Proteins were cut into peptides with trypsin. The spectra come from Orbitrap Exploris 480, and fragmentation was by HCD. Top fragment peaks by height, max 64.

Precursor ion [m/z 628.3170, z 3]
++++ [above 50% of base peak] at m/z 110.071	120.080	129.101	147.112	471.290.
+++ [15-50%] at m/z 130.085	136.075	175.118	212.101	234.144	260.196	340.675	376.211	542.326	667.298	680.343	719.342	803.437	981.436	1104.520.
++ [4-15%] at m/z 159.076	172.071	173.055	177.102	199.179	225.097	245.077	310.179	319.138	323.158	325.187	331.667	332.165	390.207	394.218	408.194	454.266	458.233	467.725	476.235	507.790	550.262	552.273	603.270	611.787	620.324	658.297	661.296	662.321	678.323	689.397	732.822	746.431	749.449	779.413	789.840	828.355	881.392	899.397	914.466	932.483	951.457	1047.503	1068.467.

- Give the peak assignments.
  147.11 (y1 +K), 260.20 (y2 +L), 471.29 (y4 +PN), 542.33 (y5 +A), 689.40 (y6 +F), 803.44 (y8 +GG), 932.48 (y9 +E), 1047.50 (y10 +D), 1104.52 (y11 +G), 394.22 (b4), 680.34 (b7 +GTQ), 340.68 (b7^2), 779.41 (b8 +V), 390.21 (b8^2), 951.46 (b10 +GD), 476.24 (b10^2), 129.10 (y1-H2O), 130.09 (y1-NH3), 454.27 (y4-NH3), 914.47 (y9-H2O), 458.23 (y9-NH3^2), 120.08 (b3-H2O^2), 376.21 (b4-H2O), 331.67 (b7-H2O^2), 332.17 (b7-NH3^2), 467.73 (b10-NH3^2), 159.08 (internal-GT), 173.06 (internal-GD), 212.10 (internal-PN), 245.08 (internal-DE), 325.19 (internal-PNL), 110.07 (imm H)

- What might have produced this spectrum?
    KAGHGTQVGDEGGFAPNLK (99%)
Likely also present: RAETFGGFDSHQMNASK (3+, m/z 628.28): 234.14 (y2), 550.26 (y5), 662.32 (b6), 678.32 (y6), 719.34 (b7), 981.44 (b9), 1068.47 (b10)